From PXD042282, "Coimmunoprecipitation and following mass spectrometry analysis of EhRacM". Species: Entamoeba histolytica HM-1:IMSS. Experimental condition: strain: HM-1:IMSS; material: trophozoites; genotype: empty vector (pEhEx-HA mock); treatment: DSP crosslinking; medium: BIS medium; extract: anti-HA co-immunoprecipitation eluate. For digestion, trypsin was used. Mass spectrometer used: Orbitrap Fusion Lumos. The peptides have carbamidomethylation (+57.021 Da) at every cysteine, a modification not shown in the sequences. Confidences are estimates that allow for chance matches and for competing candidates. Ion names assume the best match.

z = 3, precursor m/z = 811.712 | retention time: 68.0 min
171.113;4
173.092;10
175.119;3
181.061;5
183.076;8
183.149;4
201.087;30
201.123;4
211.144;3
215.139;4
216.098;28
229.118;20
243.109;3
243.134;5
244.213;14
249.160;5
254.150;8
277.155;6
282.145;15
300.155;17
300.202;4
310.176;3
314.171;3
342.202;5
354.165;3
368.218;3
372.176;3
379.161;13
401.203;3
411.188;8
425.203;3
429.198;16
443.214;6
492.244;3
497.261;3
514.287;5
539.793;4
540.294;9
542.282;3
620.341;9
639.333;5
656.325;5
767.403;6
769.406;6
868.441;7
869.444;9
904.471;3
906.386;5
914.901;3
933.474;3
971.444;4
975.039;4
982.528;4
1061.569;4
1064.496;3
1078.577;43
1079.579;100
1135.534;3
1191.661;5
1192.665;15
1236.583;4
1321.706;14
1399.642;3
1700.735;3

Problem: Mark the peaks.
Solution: 620.341 (y5) | 767.403 (y6) | 904.471 (y7) | 1064.496 (y8) | 1135.534 (y9) | 1236.583 (y10) | 1399.642 (y11) | 1700.735 (y14) | 914.901 (y15(2+)) | 971.444 (y16(2+)) | 216.098 (b2) | 379.161 (b3) | 492.244 (b4) | 906.386 (y15-NH3(2+))

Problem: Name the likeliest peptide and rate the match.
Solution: SQYLIQN[Deamidated]ADYTACHFPNYVK
Confidence: very likely, 95%

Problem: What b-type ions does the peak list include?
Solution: b2, b3 and b4.

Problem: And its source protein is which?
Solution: pyruvate dehydrogenase (NADP(+)) (EHI_051060, C4LTX6), residues 472 to 491.

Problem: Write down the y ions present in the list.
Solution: y5, y6, y7, y8, y9, y10, y11, y14, y15 and y16.